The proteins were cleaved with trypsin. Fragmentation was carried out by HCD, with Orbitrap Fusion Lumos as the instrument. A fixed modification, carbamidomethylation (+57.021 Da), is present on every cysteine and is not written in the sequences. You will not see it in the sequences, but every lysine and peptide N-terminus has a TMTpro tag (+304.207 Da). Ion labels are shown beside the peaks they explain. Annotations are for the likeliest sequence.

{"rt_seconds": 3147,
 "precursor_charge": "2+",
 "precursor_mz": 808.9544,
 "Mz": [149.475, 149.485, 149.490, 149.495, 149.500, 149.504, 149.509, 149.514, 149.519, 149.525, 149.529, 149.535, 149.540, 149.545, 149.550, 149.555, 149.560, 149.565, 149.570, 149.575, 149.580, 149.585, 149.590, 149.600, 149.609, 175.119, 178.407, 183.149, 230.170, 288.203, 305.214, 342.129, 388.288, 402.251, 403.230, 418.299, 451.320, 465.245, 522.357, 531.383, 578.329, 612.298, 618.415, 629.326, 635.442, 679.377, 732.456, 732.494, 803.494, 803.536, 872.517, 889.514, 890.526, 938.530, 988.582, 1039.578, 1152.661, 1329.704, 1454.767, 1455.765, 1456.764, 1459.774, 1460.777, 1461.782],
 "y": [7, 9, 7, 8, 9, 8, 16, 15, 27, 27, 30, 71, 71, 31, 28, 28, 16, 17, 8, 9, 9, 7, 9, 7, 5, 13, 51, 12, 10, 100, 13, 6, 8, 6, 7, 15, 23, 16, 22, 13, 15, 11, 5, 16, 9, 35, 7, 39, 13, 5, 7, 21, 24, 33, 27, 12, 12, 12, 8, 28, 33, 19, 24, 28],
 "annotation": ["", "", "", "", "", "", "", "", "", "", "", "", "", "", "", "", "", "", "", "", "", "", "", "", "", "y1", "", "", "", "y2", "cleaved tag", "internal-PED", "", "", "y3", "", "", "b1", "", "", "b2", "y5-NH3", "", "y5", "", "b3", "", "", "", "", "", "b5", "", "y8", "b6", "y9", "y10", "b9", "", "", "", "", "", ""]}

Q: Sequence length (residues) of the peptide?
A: The peptide is 11 residues long.

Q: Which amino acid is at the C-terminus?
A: Arginine [R].

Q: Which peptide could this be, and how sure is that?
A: CLTPLVPEDLR
Match confidence: confident

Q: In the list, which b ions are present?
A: b1, b2, b3, b5, b6 and b9.

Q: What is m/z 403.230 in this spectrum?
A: Ion y3 is the peak at m/z 403.230: the last 3 residues (DLR), charge 1+.

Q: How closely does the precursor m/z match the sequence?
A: Expected m/z 808.9537; deviation +0.9 ppm.